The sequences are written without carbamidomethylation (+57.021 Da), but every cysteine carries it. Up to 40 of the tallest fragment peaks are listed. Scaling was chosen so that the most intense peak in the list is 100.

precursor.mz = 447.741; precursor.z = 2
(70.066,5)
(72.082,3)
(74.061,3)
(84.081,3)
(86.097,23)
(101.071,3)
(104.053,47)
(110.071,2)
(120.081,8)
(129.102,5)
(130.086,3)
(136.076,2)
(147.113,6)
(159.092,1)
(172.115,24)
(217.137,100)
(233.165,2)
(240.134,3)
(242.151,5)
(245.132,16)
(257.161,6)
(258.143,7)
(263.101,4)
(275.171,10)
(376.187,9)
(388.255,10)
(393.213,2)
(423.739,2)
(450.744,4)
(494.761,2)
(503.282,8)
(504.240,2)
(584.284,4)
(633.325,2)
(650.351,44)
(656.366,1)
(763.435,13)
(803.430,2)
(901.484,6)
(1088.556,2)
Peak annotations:
mz,ion
147.11,y1 +K
275.17,y2 +Q
388.26,y3 +I
503.28,y4 +D
650.35,y5 +F
763.44,y6 +L
245.13,b2 +ML
129.10,y1-H2O
130.09,y1-NH3
257.16,y2-H2O
258.14,y2-NH3
633.33,y5-NH3
217.14,a2
242.15,int. IQ
263.10,int. FD
376.19,int. LFD
84.08,imm(K-NH3)
86.10,imm(L/I)
101.07,imm(Q)
104.05,imm(M)
120.08,imm(F)
Putative IDs:
- MLFDIQK 99%
Chemical formula: C41H67N9O11S | Calculated mass: 893.4681 Da | Matched intensity: 82% | Bonds covered: 6 of 6 | Observed mass: 893.467 Da

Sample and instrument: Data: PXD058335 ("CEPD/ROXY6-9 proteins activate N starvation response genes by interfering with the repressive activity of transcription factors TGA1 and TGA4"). The sample was sourced from Arabidopsis thaliana. The digestion used trypsin. Spectrometer: Q Exactive HF. Peaks come from MaxQuant's processed lists, in which most multiply charged fragments are given as 1+.